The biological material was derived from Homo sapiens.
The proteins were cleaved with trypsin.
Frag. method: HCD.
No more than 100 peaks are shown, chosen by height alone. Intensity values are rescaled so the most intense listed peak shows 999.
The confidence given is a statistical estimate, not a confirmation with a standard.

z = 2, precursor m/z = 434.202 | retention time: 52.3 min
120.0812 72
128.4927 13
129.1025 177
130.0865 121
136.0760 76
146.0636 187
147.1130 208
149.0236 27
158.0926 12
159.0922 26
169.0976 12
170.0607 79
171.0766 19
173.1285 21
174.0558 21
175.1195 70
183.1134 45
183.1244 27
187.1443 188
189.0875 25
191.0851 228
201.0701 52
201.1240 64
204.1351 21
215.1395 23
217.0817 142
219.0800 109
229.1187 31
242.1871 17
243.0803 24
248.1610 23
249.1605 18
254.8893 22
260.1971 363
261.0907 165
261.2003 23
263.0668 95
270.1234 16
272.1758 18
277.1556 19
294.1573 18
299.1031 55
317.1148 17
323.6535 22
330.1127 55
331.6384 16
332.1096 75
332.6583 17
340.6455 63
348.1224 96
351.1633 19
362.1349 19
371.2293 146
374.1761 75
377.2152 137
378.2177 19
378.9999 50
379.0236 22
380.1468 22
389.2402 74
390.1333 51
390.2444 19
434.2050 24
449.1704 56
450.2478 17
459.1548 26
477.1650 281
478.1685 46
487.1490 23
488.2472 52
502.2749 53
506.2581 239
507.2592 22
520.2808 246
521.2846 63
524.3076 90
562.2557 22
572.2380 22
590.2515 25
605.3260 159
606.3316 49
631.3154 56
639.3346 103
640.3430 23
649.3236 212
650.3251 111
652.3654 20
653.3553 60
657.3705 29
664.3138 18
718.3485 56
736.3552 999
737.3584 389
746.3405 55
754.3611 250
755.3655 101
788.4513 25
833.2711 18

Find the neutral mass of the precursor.
Neutral mass: 866.389 Da; formula: (m/z − 1.00728) × 2.

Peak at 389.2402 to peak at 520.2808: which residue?
Subtraction gives 131.0406, which matches the residue mass of methionine (M) (131.0405).

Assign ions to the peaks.
147.1130 y1; 260.1971 y2; 389.2402 y3; 520.2808 y4; 649.3236 y5; 736.3552 y6; 219.0800 b2; 348.1224 b3; 129.1025 y1-H2O; 130.0865 y1-NH3; 242.1871 y2-H2O; 371.2293 y3-H2O; 502.2749 y4-H2O; 631.3154 y5-H2O; 718.3485 y6-H2O; 201.0701 b2-H2O; 330.1127 b3-H2O; 191.0851 a2; 434.2050 parent^2; 189.0875 internal SE-CO; 217.0817 internal SE; 243.0803 internal EM-H2O; 261.0907 internal EM; 374.1761 internal MEL; 390.1333 internal EME; 477.1650 internal SEME; 261.2003 y2+i; 390.2444 y3+i; 478.1685 internal SEME+i; 521.2846 y4+i; 650.3251 y5+i; 737.3584 y6+i

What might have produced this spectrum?
  MSEMELK - 99%

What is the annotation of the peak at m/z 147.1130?
Peak at m/z 147.1130, assigned y1: the last residue (K), charge 1+.

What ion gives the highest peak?
The peak at m/z 736.3552 is y6: the last 6 residues (SEMELK), charge 1+.

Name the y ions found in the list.
y1, y2, y3, y4, y5 and y6.